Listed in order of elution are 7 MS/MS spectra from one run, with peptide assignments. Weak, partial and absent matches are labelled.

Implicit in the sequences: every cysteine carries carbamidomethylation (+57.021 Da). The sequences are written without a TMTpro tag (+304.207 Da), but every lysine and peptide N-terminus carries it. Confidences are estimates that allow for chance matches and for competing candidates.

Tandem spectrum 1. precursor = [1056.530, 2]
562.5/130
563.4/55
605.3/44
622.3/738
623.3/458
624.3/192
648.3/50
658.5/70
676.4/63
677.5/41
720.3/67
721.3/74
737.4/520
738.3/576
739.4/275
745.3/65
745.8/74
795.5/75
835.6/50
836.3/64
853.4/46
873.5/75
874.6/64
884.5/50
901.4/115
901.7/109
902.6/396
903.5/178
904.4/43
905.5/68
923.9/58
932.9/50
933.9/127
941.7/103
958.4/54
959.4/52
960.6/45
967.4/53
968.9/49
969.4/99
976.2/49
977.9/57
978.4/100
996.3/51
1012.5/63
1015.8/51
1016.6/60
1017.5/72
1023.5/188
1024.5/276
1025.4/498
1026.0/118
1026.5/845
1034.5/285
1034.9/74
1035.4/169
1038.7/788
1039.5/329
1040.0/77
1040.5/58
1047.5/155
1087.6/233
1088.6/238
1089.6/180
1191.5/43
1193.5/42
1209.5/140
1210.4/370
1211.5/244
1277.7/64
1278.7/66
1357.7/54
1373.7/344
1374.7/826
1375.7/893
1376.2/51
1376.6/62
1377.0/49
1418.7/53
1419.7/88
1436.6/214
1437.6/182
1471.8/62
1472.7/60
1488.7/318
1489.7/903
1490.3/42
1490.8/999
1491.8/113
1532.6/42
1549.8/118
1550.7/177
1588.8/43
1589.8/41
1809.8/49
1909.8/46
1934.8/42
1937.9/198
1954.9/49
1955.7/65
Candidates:
1. TRLPEGEGGGDDVYGGAR isolated at M+2 (99%)
PTMs: only the fixed ones; Explained intensity: 18%; Species: Streptomyces formicae; Order not fixed by the main ion series: T1-R2, L3-E5, G6-E7, G8-D11, V13-R18
Annotated peaks: {"622.3": "y6", "737.4": "y7", "1373.7": "b11", "1488.7": "b12", "1087.6": "b7", "1023.5": "y11", "1209.5": "y13", "562.5": "b2", "901.4": "b5", "873.5": "a5", "658.5": "b3-NH3", "720.3": "y7-NH3", "1471.8": "b12-NH3", "1472.7": "b12-NH3 isotope", "563.4": "b2 isotope", "1418.7": "y15-NH3", "884.5": "b5-NH3", "1191.5": "y13-H2O"}

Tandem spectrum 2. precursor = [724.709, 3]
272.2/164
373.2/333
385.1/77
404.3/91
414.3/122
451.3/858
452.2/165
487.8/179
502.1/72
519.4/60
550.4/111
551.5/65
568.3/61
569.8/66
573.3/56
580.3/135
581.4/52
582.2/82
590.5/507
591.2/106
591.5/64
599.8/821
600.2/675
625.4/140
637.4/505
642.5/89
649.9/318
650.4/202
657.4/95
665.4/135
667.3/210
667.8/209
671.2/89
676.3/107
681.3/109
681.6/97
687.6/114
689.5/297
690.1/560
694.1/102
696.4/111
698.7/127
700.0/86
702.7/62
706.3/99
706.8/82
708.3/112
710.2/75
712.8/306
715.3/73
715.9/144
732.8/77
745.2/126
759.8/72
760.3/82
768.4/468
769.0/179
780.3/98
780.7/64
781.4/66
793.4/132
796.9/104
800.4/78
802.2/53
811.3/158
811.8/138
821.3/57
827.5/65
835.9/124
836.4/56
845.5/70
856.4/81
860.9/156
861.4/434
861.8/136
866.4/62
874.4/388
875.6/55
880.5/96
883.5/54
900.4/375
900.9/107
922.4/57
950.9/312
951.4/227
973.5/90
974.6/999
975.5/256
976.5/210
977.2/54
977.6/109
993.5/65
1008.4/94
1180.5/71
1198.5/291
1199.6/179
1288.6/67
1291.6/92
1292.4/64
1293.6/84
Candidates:
1. ITAPSAEPQVGDEAETPR (99%)
PTMs: only the fixed ones; Explained intensity: 29%; Species: Streptomyces formicae; Order not fixed by the main ion series: I1-T2, A3-S5, P8-Q9, G11-E13, P17-R18
Annotated peaks: {"974.6": "b7", "599.8": "y11^2", "874.4": "y8", "900.4": "b15^2", "373.2": "y3", "649.9": "b10^2", "950.9": "b16^2", "1198.5": "y11", "975.5": "b7 isotope", "272.2": "y2", "835.9": "b14^2", "973.5": "y9", "700.0": "y13^2", "856.4": "y8-H2O", "502.1": "y4", "845.5": "b6", "519.4": "b2", "573.3": "y5", "875.6": "y8 isotope"}

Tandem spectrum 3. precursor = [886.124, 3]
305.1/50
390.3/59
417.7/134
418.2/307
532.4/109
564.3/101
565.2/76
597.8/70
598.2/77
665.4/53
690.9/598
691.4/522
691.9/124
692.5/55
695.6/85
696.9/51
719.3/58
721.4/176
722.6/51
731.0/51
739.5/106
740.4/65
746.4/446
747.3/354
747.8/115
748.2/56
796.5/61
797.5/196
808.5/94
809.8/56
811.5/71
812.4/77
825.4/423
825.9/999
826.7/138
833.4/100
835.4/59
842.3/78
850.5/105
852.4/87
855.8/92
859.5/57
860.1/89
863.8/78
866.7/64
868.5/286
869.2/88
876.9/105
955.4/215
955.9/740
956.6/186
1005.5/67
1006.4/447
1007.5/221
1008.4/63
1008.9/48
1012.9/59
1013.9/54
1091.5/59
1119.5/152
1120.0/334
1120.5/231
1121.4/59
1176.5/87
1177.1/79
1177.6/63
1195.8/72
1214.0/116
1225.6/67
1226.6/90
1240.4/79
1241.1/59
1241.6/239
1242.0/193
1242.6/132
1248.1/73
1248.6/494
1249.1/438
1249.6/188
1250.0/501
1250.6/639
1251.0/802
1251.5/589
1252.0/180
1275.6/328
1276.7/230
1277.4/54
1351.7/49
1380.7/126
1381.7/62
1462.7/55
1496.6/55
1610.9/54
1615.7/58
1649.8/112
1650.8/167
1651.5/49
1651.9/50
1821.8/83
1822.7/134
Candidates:
1. IGGVDMEPGDGESSADKVQR isolated at M+1 (99%)
PTMs: only the fixed ones; Explained intensity: 30%; Species: Streptomyces formicae; Order not fixed by the main ion series: M6-E7, P8-D10, G11-E12, S13-D16, K17-V18
Annotated peaks: {"955.9": "y15^2", "690.9": "y10^2", "1006.4": "b7", "746.4": "b5", "825.4": "y13^2", "1120.0": "y19^2", "1275.6": "b10", "418.2": "b1", "1276.7": "b10 isotope", "1007.5": "b7 isotope", "417.7": "y4^2", "1380.7": "y10", "1649.8": "y13", "532.4": "b3", "739.5": "y11-H2O^2", "1821.8": "b16", "1177.1": "b18^2", "597.8": "y8^2", "1381.7": "y10 isotope", "1241.1": "b19^2", "1012.9": "y16^2", "390.3": "a1", "859.5": "b6-H2O"}

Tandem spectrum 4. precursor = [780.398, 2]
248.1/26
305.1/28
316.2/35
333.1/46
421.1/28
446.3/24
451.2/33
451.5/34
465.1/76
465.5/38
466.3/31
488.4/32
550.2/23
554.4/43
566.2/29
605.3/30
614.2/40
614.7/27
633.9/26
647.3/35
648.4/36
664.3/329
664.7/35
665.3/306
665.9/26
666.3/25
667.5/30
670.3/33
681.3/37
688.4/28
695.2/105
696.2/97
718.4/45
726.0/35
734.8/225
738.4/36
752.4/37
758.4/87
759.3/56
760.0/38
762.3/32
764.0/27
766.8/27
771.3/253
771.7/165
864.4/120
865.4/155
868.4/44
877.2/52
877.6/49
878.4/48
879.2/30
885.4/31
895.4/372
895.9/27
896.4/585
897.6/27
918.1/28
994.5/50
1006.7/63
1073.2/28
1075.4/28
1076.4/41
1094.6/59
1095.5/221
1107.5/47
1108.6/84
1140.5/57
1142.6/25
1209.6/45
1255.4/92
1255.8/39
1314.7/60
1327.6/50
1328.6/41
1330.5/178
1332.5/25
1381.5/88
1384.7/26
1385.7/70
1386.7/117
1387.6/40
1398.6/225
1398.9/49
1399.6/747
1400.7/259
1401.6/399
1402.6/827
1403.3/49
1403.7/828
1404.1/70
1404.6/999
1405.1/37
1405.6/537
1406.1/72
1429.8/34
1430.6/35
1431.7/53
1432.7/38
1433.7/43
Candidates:
1. CTESLPFSSAR isolated at M+1 (70%)
Annotated peaks: {"895.4": "b5", "664.3": "y6", "771.7": "p-NH3^2", "864.4": "y8", "695.2": "b3", "465.1": "b1", "1094.6": "y10", "333.1": "y3", "1076.4": "y10-H2O", "316.2": "y3-NH3", "647.3": "y6-NH3", "566.2": "b2", "1384.7": "b10", "550.2": "y5-NH3"}

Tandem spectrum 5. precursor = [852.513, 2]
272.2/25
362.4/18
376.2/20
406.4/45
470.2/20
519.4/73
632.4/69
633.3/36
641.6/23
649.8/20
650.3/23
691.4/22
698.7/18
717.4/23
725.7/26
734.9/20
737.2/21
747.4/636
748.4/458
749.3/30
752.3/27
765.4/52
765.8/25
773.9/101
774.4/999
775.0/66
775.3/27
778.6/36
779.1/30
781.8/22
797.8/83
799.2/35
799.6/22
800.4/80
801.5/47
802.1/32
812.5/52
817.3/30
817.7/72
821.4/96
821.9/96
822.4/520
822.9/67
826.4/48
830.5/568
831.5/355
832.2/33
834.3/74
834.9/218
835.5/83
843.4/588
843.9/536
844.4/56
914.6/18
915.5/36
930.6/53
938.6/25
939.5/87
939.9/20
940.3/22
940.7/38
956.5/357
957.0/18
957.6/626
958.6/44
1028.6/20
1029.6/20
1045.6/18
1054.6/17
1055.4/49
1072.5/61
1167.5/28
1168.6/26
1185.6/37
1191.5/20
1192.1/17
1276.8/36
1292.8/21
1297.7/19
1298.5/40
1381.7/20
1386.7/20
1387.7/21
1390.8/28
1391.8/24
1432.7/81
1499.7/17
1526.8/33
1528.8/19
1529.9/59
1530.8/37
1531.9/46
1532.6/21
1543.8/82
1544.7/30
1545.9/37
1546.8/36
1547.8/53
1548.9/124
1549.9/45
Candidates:
1. TIIDITTGGVRPR isolated at M+1 (99%)
PTMs: only the fixed ones; Explained intensity: 28%; Species: Streptomyces formicae; Order not fixed by the main ion series: T6-R11
Annotated peaks: {"747.4": "b4", "843.4": "y8", "843.9": "p-NH3^2", "956.5": "y9", "939.5": "y9-NH3", "519.4": "b2", "632.4": "b3", "826.4": "y8-NH3", "406.4": "b1", "633.3": "b3 isotope", "1167.5": "y11-NH3", "938.6": "y9-H2O", "272.2": "y2", "1528.8": "b12", "1054.6": "y10-NH3"}

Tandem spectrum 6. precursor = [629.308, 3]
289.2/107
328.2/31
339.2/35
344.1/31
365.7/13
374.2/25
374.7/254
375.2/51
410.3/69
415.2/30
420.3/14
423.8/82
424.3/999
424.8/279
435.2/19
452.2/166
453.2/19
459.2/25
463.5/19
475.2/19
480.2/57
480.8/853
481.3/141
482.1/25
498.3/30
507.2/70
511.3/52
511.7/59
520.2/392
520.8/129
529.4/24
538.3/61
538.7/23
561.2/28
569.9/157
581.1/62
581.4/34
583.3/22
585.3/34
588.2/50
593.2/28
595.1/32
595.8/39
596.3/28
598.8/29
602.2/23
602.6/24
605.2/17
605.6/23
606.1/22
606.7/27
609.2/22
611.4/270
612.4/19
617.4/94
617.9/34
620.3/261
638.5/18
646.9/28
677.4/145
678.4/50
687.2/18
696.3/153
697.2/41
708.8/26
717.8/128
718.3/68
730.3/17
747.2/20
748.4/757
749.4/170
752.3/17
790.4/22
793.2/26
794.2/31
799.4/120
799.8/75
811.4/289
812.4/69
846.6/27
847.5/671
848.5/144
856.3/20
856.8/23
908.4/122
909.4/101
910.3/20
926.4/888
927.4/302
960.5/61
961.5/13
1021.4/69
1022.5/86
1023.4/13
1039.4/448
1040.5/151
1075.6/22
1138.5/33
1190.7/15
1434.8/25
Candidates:
1. N(deam)SIGAVLDDDEYNR (99%)
PTMs: deamidation on N1; Explained intensity: 74%; Species: Streptomyces formicae; Order not fixed by the main ion series: S2-I3, N13-R14
Annotated peaks: {"424.3": "b6^2", "926.4": "y7", "480.8": "b7^2", "748.4": "b5", "847.5": "b6", "1039.4": "y8", "520.2": "y8^2", "927.4": "y7 isotope", "811.4": "y6", "620.3": "b3", "374.7": "b5^2", "749.4": "b5 isotope", "452.2": "y3", "569.9": "y9^2", "696.3": "y5", "1040.5": "y8 isotope", "677.4": "b4", "848.5": "b6 isotope", "717.8": "b11^2", "908.4": "y7-H2O", "799.4": "b12^2", "289.2": "y2", "1022.5": "y8-NH3", "1021.4": "y8-H2O", "812.4": "y6 isotope", "538.3": "b8^2", "960.5": "b7", "697.2": "y5 isotope", "581.4": "y4", "1138.5": "y9", "1434.8": "b11", "1075.6": "b8", "453.2": "y3 isotope", "1190.7": "b9", "420.3": "b1", "961.5": "b7 isotope", "1023.4": "y8-NH3 isotope"}

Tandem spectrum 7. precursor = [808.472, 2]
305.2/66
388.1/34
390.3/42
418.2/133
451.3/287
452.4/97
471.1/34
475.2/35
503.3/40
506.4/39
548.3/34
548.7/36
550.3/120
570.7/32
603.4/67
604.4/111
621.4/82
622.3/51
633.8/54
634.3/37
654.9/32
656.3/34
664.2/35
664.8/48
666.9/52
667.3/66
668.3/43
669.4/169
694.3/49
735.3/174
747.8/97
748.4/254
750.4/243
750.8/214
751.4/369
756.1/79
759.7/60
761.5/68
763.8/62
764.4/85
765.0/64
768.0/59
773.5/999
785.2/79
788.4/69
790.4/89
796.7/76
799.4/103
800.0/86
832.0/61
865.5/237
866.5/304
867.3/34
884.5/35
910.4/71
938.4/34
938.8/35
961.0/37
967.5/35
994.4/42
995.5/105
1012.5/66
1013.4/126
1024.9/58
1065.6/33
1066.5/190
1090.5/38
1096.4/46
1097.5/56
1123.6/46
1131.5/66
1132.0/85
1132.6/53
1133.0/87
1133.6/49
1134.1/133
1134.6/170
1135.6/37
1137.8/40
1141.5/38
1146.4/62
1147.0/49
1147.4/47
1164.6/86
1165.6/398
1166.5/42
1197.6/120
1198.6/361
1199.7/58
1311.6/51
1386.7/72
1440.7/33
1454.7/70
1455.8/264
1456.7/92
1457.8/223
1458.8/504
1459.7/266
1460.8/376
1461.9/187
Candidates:
1. LGQ(deam)FDEAVK (65%)
2. LGQFDEAVK isolated at M+1 (25%)
The extra dalton could be deamidation or an isotope peak.
Species: Streptomyces formicae
Annotated peaks, taking the likeliest candidate: {"1165.6": "b8", "751.4": "b4", "1198.6": "y8", "866.5": "b5", "451.3": "y1", "750.4": "y4", "865.5": "y5", "1066.5": "b7", "418.2": "b1", "550.3": "y2", "604.4": "b3", "995.5": "b6", "799.4": "p-H2O^2", "452.4": "y1 isotope", "621.4": "y3", "603.4": "y3-H2O", "1012.5": "y6", "1199.7": "y8 isotope", "1123.6": "y7-H2O", "1166.5": "b8 isotope", "994.4": "y6-H2O", "390.3": "a1", "475.2": "b2", "967.5": "a6", "867.3": "b5 isotope"}

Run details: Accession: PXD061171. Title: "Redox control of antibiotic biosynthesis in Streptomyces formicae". Source species: Streptomyces formicae. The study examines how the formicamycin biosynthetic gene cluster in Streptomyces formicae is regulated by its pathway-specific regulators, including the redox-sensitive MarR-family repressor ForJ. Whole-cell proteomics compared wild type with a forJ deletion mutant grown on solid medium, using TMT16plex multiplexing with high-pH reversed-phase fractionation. The sample: material: whole-cell biomass; medium: SFM agar; time: 5 days growth. The sample was digested using trypsin. The spectra come from Orbitrap Eclipse, and fragmentation was by CID. Expect fragment mass errors of up to 0.5 m/z.